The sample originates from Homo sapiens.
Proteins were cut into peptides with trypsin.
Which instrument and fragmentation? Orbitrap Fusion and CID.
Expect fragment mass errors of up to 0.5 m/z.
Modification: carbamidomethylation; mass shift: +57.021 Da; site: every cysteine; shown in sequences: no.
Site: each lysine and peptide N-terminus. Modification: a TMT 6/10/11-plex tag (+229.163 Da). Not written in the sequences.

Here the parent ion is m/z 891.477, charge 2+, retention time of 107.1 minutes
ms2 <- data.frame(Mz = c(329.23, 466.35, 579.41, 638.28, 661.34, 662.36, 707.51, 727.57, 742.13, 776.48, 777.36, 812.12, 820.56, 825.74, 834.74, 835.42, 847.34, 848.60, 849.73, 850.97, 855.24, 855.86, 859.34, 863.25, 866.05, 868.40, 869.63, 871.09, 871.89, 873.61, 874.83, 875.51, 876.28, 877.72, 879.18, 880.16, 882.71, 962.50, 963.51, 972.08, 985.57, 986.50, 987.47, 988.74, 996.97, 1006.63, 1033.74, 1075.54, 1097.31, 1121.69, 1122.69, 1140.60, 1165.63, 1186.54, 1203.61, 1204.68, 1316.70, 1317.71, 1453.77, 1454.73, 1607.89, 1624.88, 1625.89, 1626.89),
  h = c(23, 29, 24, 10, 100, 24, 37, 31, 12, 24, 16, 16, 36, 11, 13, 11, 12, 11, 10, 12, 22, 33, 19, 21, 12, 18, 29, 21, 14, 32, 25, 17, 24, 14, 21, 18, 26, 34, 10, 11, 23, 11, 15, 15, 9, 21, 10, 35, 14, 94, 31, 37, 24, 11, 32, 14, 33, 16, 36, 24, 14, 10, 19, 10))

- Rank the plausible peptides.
  VHLQLWDTAGQER (near certain)

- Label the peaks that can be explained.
  661.34 = y6, 776.48 = y7, 962.50 = y8, 1075.54 = y9, 1203.61 = y10, 1316.70 = y11, 1453.77 = y12, 727.57 = y12^2+, 329.23 = b1, 466.35 = b2, 579.41 = b3, 707.51 = b4, 820.56 = b5, 1006.63 = b6, 1121.69 = b7, 1607.89 = b12, 1186.54 = y10-NH3, 988.74 = b6-H2O, 882.71 = prec-H2O^2+, 662.36 = y6 M+1, 963.51 = y8 M+1, 1122.69 = b7 M+1, 1317.71 = y11 M+1, 1454.73 = y12 M+1

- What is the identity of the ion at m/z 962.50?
  The ion observed at m/z 962.50 is y8. It represents the last 8 residues (WDTAGQER), charge 1+.

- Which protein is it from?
  Ras-related protein Rab-27B (RAB27B, O00194), residues 68 to 80.